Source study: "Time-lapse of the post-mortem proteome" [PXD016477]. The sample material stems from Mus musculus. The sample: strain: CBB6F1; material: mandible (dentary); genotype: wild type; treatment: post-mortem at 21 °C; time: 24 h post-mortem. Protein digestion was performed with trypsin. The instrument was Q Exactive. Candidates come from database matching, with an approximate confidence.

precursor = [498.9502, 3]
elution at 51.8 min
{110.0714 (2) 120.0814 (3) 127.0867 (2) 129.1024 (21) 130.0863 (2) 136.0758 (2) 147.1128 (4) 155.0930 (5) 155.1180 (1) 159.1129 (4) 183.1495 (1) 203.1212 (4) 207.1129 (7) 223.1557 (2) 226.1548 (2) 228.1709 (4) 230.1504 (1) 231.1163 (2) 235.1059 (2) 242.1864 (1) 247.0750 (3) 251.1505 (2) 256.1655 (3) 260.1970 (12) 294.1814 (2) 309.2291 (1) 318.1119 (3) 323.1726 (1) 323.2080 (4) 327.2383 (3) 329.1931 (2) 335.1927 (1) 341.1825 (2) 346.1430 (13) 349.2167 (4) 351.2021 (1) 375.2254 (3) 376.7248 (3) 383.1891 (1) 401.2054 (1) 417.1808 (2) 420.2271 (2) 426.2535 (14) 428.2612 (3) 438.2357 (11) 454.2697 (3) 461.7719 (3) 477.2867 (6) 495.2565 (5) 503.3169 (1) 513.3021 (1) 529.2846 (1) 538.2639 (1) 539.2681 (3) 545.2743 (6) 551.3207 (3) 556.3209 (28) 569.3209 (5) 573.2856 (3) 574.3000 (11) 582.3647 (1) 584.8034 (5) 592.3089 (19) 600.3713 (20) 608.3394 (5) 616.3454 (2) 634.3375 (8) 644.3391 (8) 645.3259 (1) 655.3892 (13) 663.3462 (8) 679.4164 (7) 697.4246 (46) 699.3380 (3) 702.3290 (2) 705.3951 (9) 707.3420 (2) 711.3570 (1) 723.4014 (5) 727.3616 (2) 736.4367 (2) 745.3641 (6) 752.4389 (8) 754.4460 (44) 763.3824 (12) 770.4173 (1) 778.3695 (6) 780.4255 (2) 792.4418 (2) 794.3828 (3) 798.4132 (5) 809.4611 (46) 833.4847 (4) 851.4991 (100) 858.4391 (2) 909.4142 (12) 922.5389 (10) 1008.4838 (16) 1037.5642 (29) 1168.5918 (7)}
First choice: VKVMDAPGPPKDLK (99%)
Elemental formula: C67H115N17O19S; Calculated mass: 1493.8276 Da; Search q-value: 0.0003; Source protein: Titin (Ttn, A2ASS6); Order taken from the database: V1-K2
Assigned peaks: 129.1024 y1-H2O, 130.0863 y1-NH3, 147.1128 y1, 155.1180 b3-H2O++, 203.1212 int(VM-CO), 226.1548 int(PK), 228.1709 b2, 231.1163 int(VM), 242.1864 y2-H2O, 247.0750 int(MD), 260.1970 y2, 309.2291 b3-H2O, 318.1119 int(MDA), 323.1726 int(APGP), 323.2080 int(PPK), 327.2383 b3, 341.1825 int(PKD), 346.1430 int(VMD), 349.2167 y6++, 375.2254 y3, 417.1808 int(VMDA), 426.2535 y8++, 438.2357 int(PPKD), 454.2697 int(PKDL), 461.7719 y9++, 503.3169 y4, 551.3207 int(PPKDL), 582.3647 y5-H2O, 584.8034 y11++, 592.3089 int(PGPPKD), 600.3713 y5, 616.3454 a6, 634.3375 y12++, 644.3391 b6, 679.4164 y6-H2O, 697.4246 y6, 736.4367 y7-H2O, 754.4460 y7, 798.4132 b8, 833.4847 y8-H2O, 851.4991 y8, 922.5389 y9, 1037.5642 y10, 1168.5918 y11